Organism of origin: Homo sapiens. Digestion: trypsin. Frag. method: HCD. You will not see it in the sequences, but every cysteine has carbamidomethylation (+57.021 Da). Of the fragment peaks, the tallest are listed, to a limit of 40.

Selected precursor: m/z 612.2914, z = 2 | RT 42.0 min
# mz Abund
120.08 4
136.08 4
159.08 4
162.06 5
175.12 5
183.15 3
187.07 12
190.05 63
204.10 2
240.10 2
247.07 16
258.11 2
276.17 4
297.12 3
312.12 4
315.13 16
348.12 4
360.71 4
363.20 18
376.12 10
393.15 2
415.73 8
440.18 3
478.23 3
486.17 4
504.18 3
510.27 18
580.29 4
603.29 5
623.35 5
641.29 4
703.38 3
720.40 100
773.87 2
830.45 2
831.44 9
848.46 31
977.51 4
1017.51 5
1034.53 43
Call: (ac)-M(ox)GEQPIFSTR
Conf.: very strong
Could also be: -
Modifications: acetylation on the N-terminus and oxidation on M1
Chemical formula: C52H82N14O18S
Theoretical neutral mass: 1222.5652 Da
Intensity explained: 95%
Backbone bonds with an ion: 9 of 9
From protein: Homer protein homolog 1 (HOMER1, Q86YM7)
Observed mass: 1222.568 Da
Order taken from the database: none
Fragment assignments: {"y6+": 720.40, "b1+": 190.05, "y9+": 1034.53, "y7+": 848.46, "y3+": 363.20, "y4+": 510.27, "internal GEQ": 315.13, "b2+": 247.07, "internal GE": 187.07, "b3+": 376.12, "y7-NH3+": 831.44, "y7-H2O++": 415.73, "a1+": 162.06, "y1+": 175.12, "parent-H2O++": 603.29, "y5+": 623.35, "y9-NH3+": 1017.51, "b4-H2O+": 486.17, "parent-CH4SO++": 580.29, "b3-CH4SO+": 312.12, "y2+": 276.17, "Imm-F": 120.08, "a3+": 348.12, "y8+": 977.51, "internal GE-CO": 159.08, "y6++": 360.71, "b4-CH4SO+": 440.18, "internal GEQ-H2O": 297.12, "y6-NH3+": 703.38, "b4+": 504.18, "internal EQ": 258.11, "y7-H2O+": 830.45, "internal EQ-H2O": 240.10}